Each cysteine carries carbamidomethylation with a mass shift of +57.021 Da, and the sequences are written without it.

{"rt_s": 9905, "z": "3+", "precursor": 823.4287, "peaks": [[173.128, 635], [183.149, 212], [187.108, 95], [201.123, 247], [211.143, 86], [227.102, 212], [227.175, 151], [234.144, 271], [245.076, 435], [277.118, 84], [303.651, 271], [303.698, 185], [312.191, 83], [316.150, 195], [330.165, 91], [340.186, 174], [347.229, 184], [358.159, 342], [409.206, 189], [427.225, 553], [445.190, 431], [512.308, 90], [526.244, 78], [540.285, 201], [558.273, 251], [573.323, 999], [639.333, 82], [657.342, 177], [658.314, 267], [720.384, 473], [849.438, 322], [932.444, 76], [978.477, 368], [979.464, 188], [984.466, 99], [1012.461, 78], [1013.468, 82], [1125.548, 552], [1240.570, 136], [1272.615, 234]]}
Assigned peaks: 234.144 [y2], 347.229 [y3], 573.323 [y5], 720.384 [y6], 849.438 [y7], 978.477 [y8], 1125.548 [y9], 1272.615 [y10], 201.123 [b2], 316.150 [b3], 445.190 [b4], 558.273 [b5], 657.342 [b6], 639.333 [b6-H2O], 173.128 [a2], 183.149 [internal PL-CO], 211.143 [internal PL], 227.102 [internal PE], 245.076 [internal DE], 277.118 [internal FE], 312.191 [internal PLT], 330.165 [internal LTD], 340.186 [internal PEL], 358.159 [internal IDE]
Top candidate: SIDEIVPLTDLFFEEFPELSK (0.90)
PTMs: none
Molecular formula: C116H174N22O37
Monoisotopic mass: 2467.2410 Da
Precursor error: +9.4 ppm
Explained intensity: 72%
Bonds covered: 13 of 20
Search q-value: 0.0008
Protein match: Glutamate--tRNA ligase (gltX, A0AAX1K1D0)
Taxon: Streptococcus mutans

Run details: Organism of origin: Streptococcus mutans serotype C. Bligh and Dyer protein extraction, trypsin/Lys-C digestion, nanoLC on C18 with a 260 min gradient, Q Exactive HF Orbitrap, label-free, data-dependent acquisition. Sample conditions: material: cytoplasmic membrane; medium: Terleckyj defined medium; genotype: wild type. Peptides were produced with trypsin as the protease. For these measurements the instrument was Q Exactive HF.